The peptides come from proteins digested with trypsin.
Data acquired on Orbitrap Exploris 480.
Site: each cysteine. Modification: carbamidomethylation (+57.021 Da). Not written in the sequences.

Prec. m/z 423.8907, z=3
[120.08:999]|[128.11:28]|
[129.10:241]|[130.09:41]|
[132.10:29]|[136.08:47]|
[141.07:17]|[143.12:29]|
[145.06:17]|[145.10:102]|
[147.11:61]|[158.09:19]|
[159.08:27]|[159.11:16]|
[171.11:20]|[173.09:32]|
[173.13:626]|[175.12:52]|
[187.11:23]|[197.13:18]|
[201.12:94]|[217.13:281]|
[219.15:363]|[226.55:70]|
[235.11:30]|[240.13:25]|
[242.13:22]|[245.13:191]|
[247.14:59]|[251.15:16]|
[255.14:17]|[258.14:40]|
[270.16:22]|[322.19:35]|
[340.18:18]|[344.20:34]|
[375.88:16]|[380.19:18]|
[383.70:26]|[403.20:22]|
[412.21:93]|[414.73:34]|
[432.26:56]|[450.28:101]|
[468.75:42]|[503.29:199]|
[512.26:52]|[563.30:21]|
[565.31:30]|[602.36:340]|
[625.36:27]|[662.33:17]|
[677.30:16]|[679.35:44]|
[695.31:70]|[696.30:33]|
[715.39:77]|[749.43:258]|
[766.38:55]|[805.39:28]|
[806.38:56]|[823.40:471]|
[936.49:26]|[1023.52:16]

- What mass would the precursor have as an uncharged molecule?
  The neutral mass is 1268.650 Da, from (m/z − 1.00728) × 3.

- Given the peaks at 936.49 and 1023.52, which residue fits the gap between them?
  They sit 87.03 apart, and that matches serine (S) (residue mass 87.03).

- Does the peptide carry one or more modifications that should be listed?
  Nope.

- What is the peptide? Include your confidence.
  FVSIGSNDFRK
Confidence: 0.99

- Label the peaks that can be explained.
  {"147.11": "y1", "450.28": "y3", "565.31": "y4", "679.35": "y5", "340.18": "y5^2", "766.38": "y6", "383.70": "y6^2", "823.40": "y7", "412.21": "y7^2", "936.49": "y8", "468.75": "y8^2", "1023.52": "y9", "512.26": "y9^2", "247.14": "b2", "129.10": "y1-H2O", "130.09": "y1-NH3", "217.13": "y3-NH3^2", "662.33": "y5-NH3", "805.39": "y7-H2O", "806.38": "y7-NH3", "403.20": "y7-H2O^2", "219.15": "a2", "143.12": "int(IG-CO)", "145.06": "int(GS)", "159.11": "int(VS-CO)", "171.11": "int(IG)", "173.13": "int(SI-CO)", "187.11": "int(VS)", "201.12": "int(SI)", "240.13": "int(SIG-H2O)", "258.14": "int(SIG)", "120.08": "imm. F"}

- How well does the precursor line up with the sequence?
  Error in ppm: -0.8 (calculated m/z 423.8911).